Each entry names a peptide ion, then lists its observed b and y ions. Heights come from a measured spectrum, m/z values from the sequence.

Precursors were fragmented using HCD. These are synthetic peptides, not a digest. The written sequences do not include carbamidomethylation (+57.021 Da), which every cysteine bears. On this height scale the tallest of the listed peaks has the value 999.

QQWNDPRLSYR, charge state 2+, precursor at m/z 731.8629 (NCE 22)
175.119 34 y1
257.124 40 b2
396.230 225 y6(2+)
443.204 23 b3
603.804 35 y9(2+)
667.834 30 y10(2+)
672.274 551 b5
791.452 999 y6
1288.607 21 b10

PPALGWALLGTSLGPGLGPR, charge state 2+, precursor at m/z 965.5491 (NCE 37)
175.119 145 y1
195.113 331 b2
266.150 733 b3
272.172 73 y2
329.193 108 y3
379.234 428 b4
436.255 194 b5
622.335 176 b6
653.373 232 y7
693.372 255 b7
766.457 110 y8
806.456 167 b8
853.489 171 y9
954.537 190 y10
1011.558 999 y11
1124.642 709 y12
1237.726 552 y13
1308.763 658 y14
1494.843 324 y15
1551.864 441 y16
1664.948 147 y17
1735.985 108 y18

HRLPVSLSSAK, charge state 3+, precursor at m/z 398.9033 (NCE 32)
147.113 574 y1
147.587 174 b2(2+)
196.611 7 y4(2+)
204.129 538 b3(2+)
218.150 377 y2
252.656 999 b4(2+)
253.153 290 y5(2+)
294.167 520 b2
296.669 9 y6(2+)
302.190 485 b5(2+)
305.182 355 y3
345.706 594 b6(2+)
346.203 242 y7(2+)
392.214 826 y4
394.729 27 y8(2+)
402.248 300 b7(2+)
407.251 756 b3
445.764 186 b8(2+)
489.280 30 b9(2+)
504.304 19 b4
505.298 205 y5
524.799 5 b10(2+)
529.322 77 y10(2+)
592.330 667 y6
603.373 189 b5
690.405 229 b6
691.398 161 y7
788.451 24 y8
803.489 62 b7
890.521 19 b8
901.535 6 y9
977.553 13 b9

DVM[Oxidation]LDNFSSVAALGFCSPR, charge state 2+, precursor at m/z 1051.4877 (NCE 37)
175.119 254 y1
215.103 454 b2
272.172 358 y2
359.204 88 y3
362.138 985 b3
475.222 81 b4
590.249 84 b5
666.303 139 y5
723.324 999 y6
836.408 514 y7
907.445 576 y8
978.483 892 y9
1077.551 279 y10
1164.583 507 y11
1251.615 828 y12
1398.683 392 y13
1512.726 251 y14
1627.753 120 y15

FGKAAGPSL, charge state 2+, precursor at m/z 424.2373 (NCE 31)
132.102 517 y1
205.097 87 b2
219.134 165 y2
266.648 14 b6(2+)
315.174 83 b7(2+)
316.187 181 y3
333.192 66 b3
358.690 37 b8(2+)
373.208 104 y4
404.229 162 b4
444.245 54 y5
475.266 167 b5
515.282 65 y6
532.288 999 b6
629.341 29 b7
643.377 128 y7
700.399 359 y8
716.373 198 b8

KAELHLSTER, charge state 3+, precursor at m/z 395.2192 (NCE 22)
175.119 69 y1
200.139 8 b2
246.624 4 y4(2+)
290.166 319 b5(2+)
303.166 98 y5(2+)
304.162 19 y2
329.182 33 b3
346.708 111 b6(2+)
371.696 146 y6(2+)
405.209 142 y3
428.238 198 y7(2+)
440.748 3 b8(2+)
442.266 61 b4
492.241 737 y4
492.759 145 y8(2+)
505.269 24 b9(2+)
528.278 999 y9(2+)
579.325 241 b5
605.325 374 y5
742.384 31 y6
855.468 8 y7

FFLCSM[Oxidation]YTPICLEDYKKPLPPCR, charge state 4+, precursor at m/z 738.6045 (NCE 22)
265.131 84 y4(2+)
295.144 623 b2
370.200 83 y6(2+)
408.228 162 b3
529.255 123 y4
559.281 84 y13(3+)
568.259 76 b4
629.327 644 y15(3+)
637.340 61 y10(2+)
663.010 171 y16(3+)
701.861 170 y11(2+)
717.364 197 y17(3+)
758.403 126 y12(2+)
795.386 334 y19(3+)
802.326 109 b6
838.418 390 y13(2+)
848.730 667 y20(3+)
886.425 631 y21(3+)
894.960 79 y14(2+)
943.487 999 y15(2+)
965.390 164 b7
994.011 93 y16(2+)
1066.437 153 b8

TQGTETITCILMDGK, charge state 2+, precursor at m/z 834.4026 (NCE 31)
147.113 380 y1
204.134 346 y2
230.114 729 b2
287.135 359 b3
319.161 247 y3
450.202 465 y4
563.286 377 y5
676.370 125 y6
836.400 311 y7
937.448 999 y8
1050.532 449 y9
1151.580 672 y10
1280.622 291 y11
1381.670 91 y12
1438.692 743 y13

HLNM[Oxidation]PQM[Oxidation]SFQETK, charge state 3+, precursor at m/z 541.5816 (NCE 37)
147.113 162 y1
189.105 43 y3(2+)
248.160 326 y2
251.150 367 b2
256.618 254 b4(2+)
305.144 50 b5(2+)
365.193 669 b3
369.174 23 b6(2+)
377.203 115 y3
442.691 19 b7(2+)
505.262 153 y4
512.229 999 b4
556.258 38 y9(2+)
609.281 18 b5
652.330 169 y5
737.340 107 b6
739.362 323 y6
886.398 176 y7
1111.509 13 y9

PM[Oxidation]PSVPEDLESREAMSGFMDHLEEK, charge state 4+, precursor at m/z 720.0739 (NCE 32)
147.113 144 y1
245.095 999 b2
276.155 128 y2
405.198 62 y3
429.180 45 b4
518.282 120 y4
528.249 112 b5
655.341 270 y5
770.368 212 y6
784.016 278 y20(3+)
878.400 80 y23(3+)
883.895 59 y15(2+)
901.408 133 y7
1004.959 62 y17(2+)
1048.477 59 y8
1054.460 48 b19(2+)
1062.472 82 y18(2+)
1126.994 64 y19(2+)
1175.520 732 y20(2+)

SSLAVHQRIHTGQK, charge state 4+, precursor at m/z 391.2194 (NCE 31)
147.113 179 y1
175.071 273 b2
285.653 17 y5(2+)
332.193 110 y3
368.872 475 y9(3+)
401.895 231 y10(3+)
420.246 67 y7(2+)
425.574 515 y11(3+)
433.241 222 y4
463.269 272 y12(3+)
484.275 319 y8(2+)
492.279 111 y13(3+)
552.805 999 y9(2+)
570.299 91 y5
602.339 544 y10(2+)
637.857 967 y11(2+)
694.399 23 y12(2+)
967.543 100 y8

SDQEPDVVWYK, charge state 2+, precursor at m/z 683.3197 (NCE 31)
147.113 130 y1
203.066 224 b2
310.176 158 y2
331.125 256 b3
453.740 99 y7(2+)
460.167 144 b4
496.255 287 y3
595.324 152 y4
694.392 112 y5
809.419 52 y6
906.472 999 y7
1035.515 107 y8